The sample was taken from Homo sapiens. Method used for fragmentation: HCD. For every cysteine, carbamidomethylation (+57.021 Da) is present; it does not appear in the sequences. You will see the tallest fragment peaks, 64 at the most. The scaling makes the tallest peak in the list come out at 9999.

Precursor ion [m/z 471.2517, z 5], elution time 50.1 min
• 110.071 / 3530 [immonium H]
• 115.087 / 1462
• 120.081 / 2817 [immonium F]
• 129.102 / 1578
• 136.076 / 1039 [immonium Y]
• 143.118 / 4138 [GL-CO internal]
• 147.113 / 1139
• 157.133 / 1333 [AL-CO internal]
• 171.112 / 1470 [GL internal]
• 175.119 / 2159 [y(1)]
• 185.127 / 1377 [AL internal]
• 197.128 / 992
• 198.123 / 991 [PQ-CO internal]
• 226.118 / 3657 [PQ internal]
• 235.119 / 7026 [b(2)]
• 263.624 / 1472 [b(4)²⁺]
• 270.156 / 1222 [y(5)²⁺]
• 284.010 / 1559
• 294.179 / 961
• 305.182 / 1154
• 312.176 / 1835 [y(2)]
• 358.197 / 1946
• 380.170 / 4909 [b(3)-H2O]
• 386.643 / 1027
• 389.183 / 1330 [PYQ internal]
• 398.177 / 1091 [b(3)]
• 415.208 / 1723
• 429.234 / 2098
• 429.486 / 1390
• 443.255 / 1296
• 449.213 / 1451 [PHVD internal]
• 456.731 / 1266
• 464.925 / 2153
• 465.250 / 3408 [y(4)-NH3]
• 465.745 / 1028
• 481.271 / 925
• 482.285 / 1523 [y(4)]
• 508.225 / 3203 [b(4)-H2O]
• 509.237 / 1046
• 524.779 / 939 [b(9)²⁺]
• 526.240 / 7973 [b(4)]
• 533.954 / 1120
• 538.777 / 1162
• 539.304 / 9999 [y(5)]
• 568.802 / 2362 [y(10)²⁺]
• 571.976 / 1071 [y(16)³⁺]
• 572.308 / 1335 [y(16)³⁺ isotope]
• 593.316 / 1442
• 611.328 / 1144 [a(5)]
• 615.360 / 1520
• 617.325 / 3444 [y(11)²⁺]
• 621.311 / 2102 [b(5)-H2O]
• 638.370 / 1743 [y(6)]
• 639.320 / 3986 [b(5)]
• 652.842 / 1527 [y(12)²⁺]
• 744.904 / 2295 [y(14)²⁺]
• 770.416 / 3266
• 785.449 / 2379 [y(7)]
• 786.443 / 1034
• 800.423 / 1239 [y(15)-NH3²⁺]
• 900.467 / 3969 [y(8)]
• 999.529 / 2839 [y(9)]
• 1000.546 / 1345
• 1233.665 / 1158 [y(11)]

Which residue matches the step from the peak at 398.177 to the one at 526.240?
The spacing of 128.063 matches glutamine (Q), whose residue mass is 128.059.

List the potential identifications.
HPYQLPQALAPHVDFVGGLHR, 0.99

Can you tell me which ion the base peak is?
The identity of the m/z 539.304 peak is y(5): the last 5 residues (GGLHR), charge 1+.

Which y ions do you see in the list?
y1, y2, y4, y5, y6, y7, y8, y9, y10, y11, y12, y14 and y16.

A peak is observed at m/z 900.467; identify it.
The signal at m/z 900.467 is annotated y(8): the last 8 residues (DFVGGLHR), charge 1+.

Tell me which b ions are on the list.
b2, b3, b4, b5 and b9.